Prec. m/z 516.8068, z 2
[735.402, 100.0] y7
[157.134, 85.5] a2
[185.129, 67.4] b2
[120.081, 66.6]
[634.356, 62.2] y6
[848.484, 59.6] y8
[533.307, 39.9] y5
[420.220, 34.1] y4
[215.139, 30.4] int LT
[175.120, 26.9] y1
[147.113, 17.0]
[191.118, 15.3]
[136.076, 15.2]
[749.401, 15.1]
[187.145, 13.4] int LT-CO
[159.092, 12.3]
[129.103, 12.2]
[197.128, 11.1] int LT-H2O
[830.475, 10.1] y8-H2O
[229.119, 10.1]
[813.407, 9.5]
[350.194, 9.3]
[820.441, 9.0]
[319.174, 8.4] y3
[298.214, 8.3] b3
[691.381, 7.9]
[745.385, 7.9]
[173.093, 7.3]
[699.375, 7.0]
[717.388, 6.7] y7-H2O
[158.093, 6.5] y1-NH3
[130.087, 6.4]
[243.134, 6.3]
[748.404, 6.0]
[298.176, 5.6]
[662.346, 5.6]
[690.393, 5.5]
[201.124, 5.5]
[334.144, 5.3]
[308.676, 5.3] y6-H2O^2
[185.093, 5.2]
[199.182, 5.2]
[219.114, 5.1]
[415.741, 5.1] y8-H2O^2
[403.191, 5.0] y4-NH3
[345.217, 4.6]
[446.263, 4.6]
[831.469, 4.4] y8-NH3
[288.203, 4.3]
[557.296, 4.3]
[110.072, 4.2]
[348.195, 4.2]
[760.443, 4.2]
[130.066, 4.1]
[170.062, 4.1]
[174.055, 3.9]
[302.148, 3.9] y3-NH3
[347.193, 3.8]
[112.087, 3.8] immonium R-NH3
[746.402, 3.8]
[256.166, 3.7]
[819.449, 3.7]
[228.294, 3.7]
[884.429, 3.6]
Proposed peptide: ALLTTITSGR
ID confidence: 99%
Chemical formula: C44H81N13O15 | Calculated mass: 1031.5975 Da | Precursor error: +1.5 ppm | Bond coverage: 7 of 9

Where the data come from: Sampled organism(s): Bombyx mori. Sample conditions: material: whole animal; time: pupa, day 3 post-pupation; stage: pupa. The proteins underwent trypsin digestion. Spectra were acquired by HCD fragmentation; the instrument was Orbitrap Exploris 480.